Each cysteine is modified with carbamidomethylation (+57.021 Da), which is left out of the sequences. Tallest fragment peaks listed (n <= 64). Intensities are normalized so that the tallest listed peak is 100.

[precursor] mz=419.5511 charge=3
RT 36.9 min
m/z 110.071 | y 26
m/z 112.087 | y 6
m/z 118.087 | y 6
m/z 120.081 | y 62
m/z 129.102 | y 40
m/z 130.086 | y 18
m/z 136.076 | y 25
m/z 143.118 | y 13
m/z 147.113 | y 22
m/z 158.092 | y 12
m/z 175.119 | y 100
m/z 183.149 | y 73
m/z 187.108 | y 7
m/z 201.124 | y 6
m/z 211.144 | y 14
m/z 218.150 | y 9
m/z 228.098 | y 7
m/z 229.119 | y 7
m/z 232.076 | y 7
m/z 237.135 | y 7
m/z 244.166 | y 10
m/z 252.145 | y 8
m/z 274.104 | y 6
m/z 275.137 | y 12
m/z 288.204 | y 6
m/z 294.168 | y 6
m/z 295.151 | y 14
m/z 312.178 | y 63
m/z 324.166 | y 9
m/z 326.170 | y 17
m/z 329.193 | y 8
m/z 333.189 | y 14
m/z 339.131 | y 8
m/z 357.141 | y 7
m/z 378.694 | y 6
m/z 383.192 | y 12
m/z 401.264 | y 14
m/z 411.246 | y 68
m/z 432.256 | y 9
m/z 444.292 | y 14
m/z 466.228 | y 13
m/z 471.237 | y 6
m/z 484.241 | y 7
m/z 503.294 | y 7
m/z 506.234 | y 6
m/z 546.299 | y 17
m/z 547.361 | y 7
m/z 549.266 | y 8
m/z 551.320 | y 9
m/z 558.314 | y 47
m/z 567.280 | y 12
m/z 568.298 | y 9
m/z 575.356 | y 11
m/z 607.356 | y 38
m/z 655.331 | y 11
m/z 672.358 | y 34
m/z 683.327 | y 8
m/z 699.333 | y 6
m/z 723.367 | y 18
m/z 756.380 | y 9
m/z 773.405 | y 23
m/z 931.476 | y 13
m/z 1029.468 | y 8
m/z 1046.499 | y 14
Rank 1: PIDGTTNFVHR, very strong, 99%
Mods: none
Elemental formula: C55H85N17O17
Error: +0.4 ppm
Protein match: Inositol monophosphatase 1 (IMPA1, P29218)
Location: 91-101
Taxon: Homo sapiens
Residues whose order the peaks leave open: P1-I2
Explained peaks:
110.07,Imm-H
112.09,Imm-R-NH3
120.08,Imm-F
158.09,y1-NH3
175.12,y1
183.15,a2
201.12,ID-CO internal
211.14,b2
229.12,ID internal
237.14,VH internal
274.10,DGT internal
294.17,y2-H2O
295.15,y2-NH3
312.18,y2
326.17,b3
378.69,y6-NH3 2+
383.19,b4
411.25,y3
466.23,b5-H2O
484.24,b5
558.31,y4
567.28,b6-H2O
655.33,y5-NH3
672.36,y5
699.33,b7
756.38,y6-NH3
773.41,y6
931.48,y8
1029.47,y9-NH3
1046.50,y9

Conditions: The sample was prepared from Homo sapiens. The sample: clinical group: histologically normal; time: adult; material: ovary; extract: SDS-PAGE gel protein fractionation; method: gel fractionation, LTQ Orbitrap Elite; fraction: 20. The spectra were recorded with HCD fragmentation.